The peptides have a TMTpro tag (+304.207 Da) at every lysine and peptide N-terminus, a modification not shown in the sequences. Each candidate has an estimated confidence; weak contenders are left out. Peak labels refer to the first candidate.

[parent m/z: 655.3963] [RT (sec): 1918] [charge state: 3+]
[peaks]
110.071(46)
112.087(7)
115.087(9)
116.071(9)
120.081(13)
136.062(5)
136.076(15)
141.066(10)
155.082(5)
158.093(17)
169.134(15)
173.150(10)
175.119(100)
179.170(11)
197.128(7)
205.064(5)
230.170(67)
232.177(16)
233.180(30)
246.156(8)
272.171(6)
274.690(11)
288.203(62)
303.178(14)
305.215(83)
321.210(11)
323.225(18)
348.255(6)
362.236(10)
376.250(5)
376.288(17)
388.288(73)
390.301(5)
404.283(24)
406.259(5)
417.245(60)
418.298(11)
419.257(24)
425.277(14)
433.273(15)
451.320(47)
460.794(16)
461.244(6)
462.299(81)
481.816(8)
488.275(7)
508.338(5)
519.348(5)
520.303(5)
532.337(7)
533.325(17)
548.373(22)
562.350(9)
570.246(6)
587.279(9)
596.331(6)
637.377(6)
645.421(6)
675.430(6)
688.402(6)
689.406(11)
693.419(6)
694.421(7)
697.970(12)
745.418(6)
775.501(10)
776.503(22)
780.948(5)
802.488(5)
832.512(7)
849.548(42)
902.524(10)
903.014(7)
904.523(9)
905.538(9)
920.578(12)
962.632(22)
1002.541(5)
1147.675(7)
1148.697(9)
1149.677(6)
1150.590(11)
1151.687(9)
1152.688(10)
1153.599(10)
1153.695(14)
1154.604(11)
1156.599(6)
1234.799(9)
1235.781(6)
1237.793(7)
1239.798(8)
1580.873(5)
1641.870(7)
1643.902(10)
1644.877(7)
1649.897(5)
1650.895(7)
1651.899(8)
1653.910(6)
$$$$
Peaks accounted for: imm R-NH3 112.087 | y1-NH3 158.093 | y1 175.119 | y2 288.203 | whole tag 305.215 | b1 362.236 | y3 417.245 | b2 419.257 | y4++ 425.277 | y5++ 481.816 | b3 570.246 | y6++ 697.970 | y4 849.548 | y5 962.632
ID: GGC[Trioxidation]KIKEIR, probability 90%
Calculated mass: 1963.1706 Da
Backbone bonds with an ion: 8 of 8
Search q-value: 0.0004
Order not shown by the fragments: none

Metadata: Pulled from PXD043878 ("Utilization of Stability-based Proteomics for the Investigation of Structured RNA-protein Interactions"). The sample was prepared from Homo sapiens. LNCaP nuclear lysates treated with RNA ligands; SPROX, TPP or triple helix pulldown; iFASP digestion, TMT 16-plex labelling, offline C18 cleanup; LC-MS/MS on Orbitrap Exploris 480. Sample details: strain: LNCaP; material: nuclear lysate. Proteolysis: trypsin. For these measurements the instrument was Orbitrap Exploris 480 and fragmentation was done by HCD.